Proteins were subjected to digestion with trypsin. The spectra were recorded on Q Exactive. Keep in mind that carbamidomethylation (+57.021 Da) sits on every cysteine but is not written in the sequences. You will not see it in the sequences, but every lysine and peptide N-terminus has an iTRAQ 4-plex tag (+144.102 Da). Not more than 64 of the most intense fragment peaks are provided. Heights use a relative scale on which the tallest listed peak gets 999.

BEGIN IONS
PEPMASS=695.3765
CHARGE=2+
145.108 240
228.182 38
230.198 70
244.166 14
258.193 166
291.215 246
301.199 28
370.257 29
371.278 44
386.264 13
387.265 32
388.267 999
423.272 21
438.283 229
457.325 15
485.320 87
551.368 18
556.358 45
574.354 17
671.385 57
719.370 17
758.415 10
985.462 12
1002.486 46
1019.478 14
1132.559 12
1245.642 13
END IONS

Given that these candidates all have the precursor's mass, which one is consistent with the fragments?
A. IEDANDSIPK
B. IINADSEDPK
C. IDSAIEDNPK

B - IINADSEDPK. b and y ions matched in the spectrum: 5 for A, 12 for B and 5 for C.

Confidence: 99%
Interpreted peaks:
mz,ion
291.22,y1
388.27,y2
719.37,y5
1019.48,y8
1132.56,y9
258.19,b1
371.28,b2
485.32,b3
556.36,b4
671.39,b5
758.42,b6
1002.49,b8
370.26,y2-H2O
985.46,b8-NH3
230.20,a1
457.33,a3
145.11,tag ion